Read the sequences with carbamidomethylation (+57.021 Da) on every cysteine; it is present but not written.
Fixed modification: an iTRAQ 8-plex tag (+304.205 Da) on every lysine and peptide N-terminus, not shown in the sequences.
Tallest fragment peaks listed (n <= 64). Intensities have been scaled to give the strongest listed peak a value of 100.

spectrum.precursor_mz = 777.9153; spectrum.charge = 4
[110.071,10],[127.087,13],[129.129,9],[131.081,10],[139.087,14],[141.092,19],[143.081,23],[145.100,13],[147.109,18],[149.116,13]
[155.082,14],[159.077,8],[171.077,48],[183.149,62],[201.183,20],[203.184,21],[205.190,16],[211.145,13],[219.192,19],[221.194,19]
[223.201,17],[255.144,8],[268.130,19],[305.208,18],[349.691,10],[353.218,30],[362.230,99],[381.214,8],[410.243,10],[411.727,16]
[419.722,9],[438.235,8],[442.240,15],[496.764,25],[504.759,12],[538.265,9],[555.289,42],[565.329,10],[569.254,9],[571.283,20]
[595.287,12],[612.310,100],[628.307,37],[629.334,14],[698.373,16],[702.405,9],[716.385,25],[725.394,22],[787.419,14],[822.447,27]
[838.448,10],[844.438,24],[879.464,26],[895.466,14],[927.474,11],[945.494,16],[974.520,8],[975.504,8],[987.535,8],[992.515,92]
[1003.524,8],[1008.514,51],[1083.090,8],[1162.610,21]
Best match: GPP(ox)GSAGTP(ox)GKDGLNGLP(ox)GPIGP(ox)P(ox)GPR, probability 0.65 / something unlisted, probability 0.35
Precursor neutral mass: 3107.632 Da
Fragment annotation:
127.09 → GP-CO internal
131.08 → SA-CO internal
143.08 → P(ox)G-CO internal
155.08 → GP internal
159.08 → SA internal
171.08 → P(ox)G internal
183.15 → PI-CO internal
211.15 → PI internal
255.14 → y2-NH3
268.13 → PP(ox)G internal
362.23 → b1
381.21 → LP(ox)GP internal
411.73 → y8 2+
438.24 → P(ox)GPIG internal
442.24 → y4
496.76 → y10 2+
538.27 → y5-NH3
555.29 → y5
595.29 → y6-NH3
612.31 → y6
698.37 → b5-H2O
716.39 → b5
725.39 → y7
787.42 → b6
822.45 → y8
844.44 → b7
879.46 → y9
927.47 → b8-H2O
945.49 → b8
992.52 → y10
1162.61 → y12

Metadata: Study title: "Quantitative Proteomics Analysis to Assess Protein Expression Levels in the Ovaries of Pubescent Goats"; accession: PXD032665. Sample species: Capra hircus. The protease here was trypsin. Data were collected on Q Exactive HF.